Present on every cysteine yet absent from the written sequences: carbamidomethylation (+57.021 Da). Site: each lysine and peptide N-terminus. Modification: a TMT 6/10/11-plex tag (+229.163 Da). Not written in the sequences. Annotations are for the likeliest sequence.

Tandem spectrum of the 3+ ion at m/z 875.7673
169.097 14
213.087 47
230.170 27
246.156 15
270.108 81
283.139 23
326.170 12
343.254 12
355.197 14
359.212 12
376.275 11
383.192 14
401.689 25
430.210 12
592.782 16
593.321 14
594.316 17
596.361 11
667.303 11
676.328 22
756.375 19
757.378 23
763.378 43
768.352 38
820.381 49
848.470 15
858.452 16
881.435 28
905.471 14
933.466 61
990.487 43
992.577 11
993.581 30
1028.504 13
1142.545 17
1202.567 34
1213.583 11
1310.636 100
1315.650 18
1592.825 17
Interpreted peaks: {"246.156": "y2 +AR", "667.303": "y5 +YEE", "768.352": "y6 +T", "881.435": "y7 +I", "1028.504": "y8 +F", "1142.545": "y9 +N", "1213.583": "y10 +A", "1310.636": "y11 +P", "676.328": "b4", "820.381": "b6 +SG", "933.466": "b7 +L", "990.487": "b8 +G", "1202.567": "b10 +PD", "1315.650": "b11 +L", "905.471": "a7", "169.097": "PA internal", "213.087": "PD internal", "270.108": "GPD internal", "283.139": "PAN internal", "326.170": "PDL internal", "383.192": "LGPD internal", "430.210": "PANF internal", "230.170": "tag ion"}
Match: GCTQSGLGPDLPANFITYEEAR
Estimated probability: 0.99
Alternatives: none close
Chemical formula: C111[13C]4H178N29[15N]O38S | Monoisotopic mass: 2624.2744 Da | Explained intensity: 70% | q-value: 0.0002 | Taxon: Oceanidesulfovibrio marinus | Observed mass: 2624.280 Da

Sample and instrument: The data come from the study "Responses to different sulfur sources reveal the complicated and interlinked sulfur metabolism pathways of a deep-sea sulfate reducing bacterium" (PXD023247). Sample origin: Oceanidesulfovibrio marinus. The proteins were cleaved with trypsin. Instrument = Q Exactive Plus; fragmentation = HCD.